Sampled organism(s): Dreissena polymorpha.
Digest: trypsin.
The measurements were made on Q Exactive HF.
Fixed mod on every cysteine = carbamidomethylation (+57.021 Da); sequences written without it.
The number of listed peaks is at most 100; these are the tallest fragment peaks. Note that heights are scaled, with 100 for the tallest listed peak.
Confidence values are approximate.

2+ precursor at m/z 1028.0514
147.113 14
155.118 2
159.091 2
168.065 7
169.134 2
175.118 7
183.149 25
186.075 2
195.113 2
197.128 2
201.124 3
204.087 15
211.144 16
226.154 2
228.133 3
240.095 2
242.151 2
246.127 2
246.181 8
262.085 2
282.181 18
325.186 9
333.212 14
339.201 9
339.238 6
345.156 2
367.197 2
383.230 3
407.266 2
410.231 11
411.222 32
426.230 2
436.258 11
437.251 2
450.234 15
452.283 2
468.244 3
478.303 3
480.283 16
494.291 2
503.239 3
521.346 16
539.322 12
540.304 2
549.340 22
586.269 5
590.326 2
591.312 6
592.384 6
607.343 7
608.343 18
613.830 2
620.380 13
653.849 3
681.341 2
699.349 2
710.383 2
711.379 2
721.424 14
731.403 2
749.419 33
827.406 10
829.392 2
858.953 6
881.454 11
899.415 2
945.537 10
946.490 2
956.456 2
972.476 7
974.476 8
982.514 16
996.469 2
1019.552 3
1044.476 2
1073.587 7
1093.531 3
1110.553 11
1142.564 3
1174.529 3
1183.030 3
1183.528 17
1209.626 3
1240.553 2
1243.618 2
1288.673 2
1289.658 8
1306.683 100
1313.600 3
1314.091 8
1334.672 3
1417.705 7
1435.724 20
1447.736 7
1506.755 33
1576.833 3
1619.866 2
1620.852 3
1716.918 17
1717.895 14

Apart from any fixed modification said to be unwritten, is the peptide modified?
Yes. To report: cyclisation to pyroglutamate on the N-terminus.

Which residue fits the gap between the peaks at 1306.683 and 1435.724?
The peaks are 129.041 apart, matching glutamate (E) with residue mass 129.043.

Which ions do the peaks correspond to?
1306.683 [y11] | 749.419 [b7] | 1506.755 [y13] | 411.222 [int PIAE] | 183.149 [int PI-CO] | 549.340 [b5] | 1435.724 [y12] | 282.181 [int PIA] | 608.343 [y5] | 1716.918 [y15] | 521.346 [a5] | 211.144 [int PI] | 982.514 [y8] | 480.283 [y4] | 147.113 [y1] | 333.212 [y3] | 721.424 [y6] | 620.380 [b6] | 1110.553 [y9] | 436.258 [b4] | 881.454 [y7] | 945.537 [b9] | 325.186 [int PVQ] | 339.201 [b3] | 1289.658 [y11-NH3] | 246.181 [y2] | 607.343 [int PIAEPV] | 1417.705 [y12-H2O] | 1073.587 [b10] | 1447.736 [b13] | 591.312 [y5-NH3] | 339.238 [int KPI] | 858.953 [y15(2+)] | 592.384 [a6] | 586.269 [int PVQTC] | 653.849 [y11(2+)] | 1209.626 [y10] | 1093.531 [y9-NH3] | 1334.672 [b12] | 1019.552 [precursor-NH3(2+)] | 228.133 [int VQ] | 1288.673 [y11-H2O] | 590.326 [y5-H2O] | 731.403 [b7-H2O] | 1619.866 [y14] | 262.085 [int TC] | 197.128 [int PV] | 699.349 [int PVQTCI] | 169.134 [int PV-CO] | 946.490 [b17-NH3(2+)] | 226.154 [int KP] | 242.151 [int IQ]

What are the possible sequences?
(-17.03)-QVKPIAEPVQTCIQFSVK (high)

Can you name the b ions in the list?
b3, b4, b5, b6, b7, b9, b10, b12 and b13.

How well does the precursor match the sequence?
Theory gives m/z 1028.0508; the error is then +0.6 ppm.